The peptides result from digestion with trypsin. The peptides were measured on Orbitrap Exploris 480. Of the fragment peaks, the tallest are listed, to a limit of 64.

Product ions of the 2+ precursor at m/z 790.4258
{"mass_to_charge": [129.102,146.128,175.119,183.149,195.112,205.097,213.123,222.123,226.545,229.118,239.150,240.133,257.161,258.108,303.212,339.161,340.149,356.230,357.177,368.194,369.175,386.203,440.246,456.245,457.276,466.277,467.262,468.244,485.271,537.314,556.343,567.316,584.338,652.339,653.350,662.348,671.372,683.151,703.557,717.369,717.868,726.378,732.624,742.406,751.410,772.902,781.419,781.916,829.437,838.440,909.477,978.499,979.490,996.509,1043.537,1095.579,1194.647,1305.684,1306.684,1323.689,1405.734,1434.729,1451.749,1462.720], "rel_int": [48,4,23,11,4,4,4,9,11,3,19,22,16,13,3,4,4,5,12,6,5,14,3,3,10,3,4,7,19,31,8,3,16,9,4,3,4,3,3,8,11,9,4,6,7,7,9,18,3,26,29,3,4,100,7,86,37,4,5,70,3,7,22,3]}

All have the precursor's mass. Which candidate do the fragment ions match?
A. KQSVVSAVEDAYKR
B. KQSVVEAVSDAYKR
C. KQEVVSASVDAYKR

Choose C, KQEVVSASVDAYKR. A count of matched b and y ions gives 12 for A, 16 for B and 24 for C.

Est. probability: 99%
Annotated peaks: 175.119 (y1), 303.212 (y2), 466.277 (y3), 537.314 (y4), 652.339 (y5), 751.410 (y6), 838.440 (y7), 909.477 (y8), 996.509 (y9), 1095.579 (y10), 1194.647 (y11), 1323.689 (y12), 662.348 (y12++), 1451.749 (y13), 726.378 (y13++), 257.161 (b2), 386.203 (b3), 485.271 (b4), 584.338 (b5), 671.372 (b6), 742.406 (b7), 829.437 (b8), 1043.537 (b10), 1405.734 (b13), 978.499 (y9-H2O), 979.490 (y9-NH3), 1305.684 (y12-H2O), 1434.729 (y13-NH3), 717.369 (y13-H2O++), 717.868 (y13-NH3++), 239.150 (b2-H2O), 240.133 (b2-NH3), 368.194 (b3-H2O), 369.175 (b3-NH3), 467.262 (b4-H2O), 468.244 (b4-NH3), 567.316 (b5-NH3), 456.245 (b9-NH3++), 457.276 (a4), 556.343 (a5), 781.419 (p-H2O++), 781.916 (p-NH3++), 229.118 (int(EV)), 258.108 (int(QE)), 357.177 (int(QEV)), 1306.684 (y12-H2O isotope)